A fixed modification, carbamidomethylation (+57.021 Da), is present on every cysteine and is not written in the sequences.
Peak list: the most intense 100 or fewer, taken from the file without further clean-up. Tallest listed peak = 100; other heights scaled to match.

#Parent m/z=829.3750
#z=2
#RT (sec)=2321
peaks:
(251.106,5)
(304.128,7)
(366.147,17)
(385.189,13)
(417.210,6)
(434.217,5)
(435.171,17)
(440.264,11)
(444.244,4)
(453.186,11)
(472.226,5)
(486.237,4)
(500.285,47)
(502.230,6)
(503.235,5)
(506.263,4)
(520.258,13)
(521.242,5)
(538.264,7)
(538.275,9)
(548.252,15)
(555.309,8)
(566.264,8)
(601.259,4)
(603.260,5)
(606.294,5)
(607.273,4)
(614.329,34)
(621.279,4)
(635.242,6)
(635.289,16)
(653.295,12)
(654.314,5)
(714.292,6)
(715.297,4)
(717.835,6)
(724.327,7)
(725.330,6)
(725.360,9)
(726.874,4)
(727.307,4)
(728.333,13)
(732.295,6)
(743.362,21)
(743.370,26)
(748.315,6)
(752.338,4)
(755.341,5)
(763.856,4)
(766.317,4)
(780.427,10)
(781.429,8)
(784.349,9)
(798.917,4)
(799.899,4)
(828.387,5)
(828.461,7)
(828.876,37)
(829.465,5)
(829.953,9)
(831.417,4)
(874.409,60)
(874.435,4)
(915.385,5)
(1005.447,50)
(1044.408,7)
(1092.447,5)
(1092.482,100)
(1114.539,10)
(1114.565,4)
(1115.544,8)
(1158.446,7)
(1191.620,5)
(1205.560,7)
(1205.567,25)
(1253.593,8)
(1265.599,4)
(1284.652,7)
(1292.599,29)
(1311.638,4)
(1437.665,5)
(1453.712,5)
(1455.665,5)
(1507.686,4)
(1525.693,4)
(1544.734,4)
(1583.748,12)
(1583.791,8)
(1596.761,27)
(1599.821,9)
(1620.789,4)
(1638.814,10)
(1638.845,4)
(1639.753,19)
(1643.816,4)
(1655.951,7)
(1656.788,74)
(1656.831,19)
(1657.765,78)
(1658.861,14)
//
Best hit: MAYSLSMMENPQQK (99%)
Elemental formula: C69H112N18O23S3 | Theoretical neutral mass: 1656.7310 Da | Matched intensity: 44% | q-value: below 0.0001 | Order taken from the database: P11-K14
Explained peaks: 366.15 [b3+] | 435.17 [b4-H2O+] | 453.19 [b4+] | 500.29 [y4+] | 548.25 [b5-H2O+] | 566.26 [b5+] | 614.33 [y5+] | 635.29 [b6-H2O+] | 653.30 [b6+] | 725.36 [y6-H2O+] | 728.33 [y12++] | 743.37 [y6+] | 755.34 [y13-NH3++] | 763.86 [y13++] | 766.32 [b7-H2O+] | 784.35 [b7+] | 874.41 [y7+] | 915.39 [b8+] | 1005.45 [y8+] | 1044.41 [b9+] | 1092.48 [y9+] | 1158.45 [b10+] | 1205.57 [y10+] | 1292.60 [y11+] | 1437.67 [y12-H2O+] | 1455.67 [y12+]

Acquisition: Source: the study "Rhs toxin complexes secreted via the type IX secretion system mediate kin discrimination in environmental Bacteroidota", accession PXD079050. Sample species: Chryseobacterium nematophagum. The sample: material: culture supernatant (secreted proteins); genotype: wild type; time: overnight culture; extract: TCA precipitation. The sample was digested using trypsin. The data come from timsTOF HT.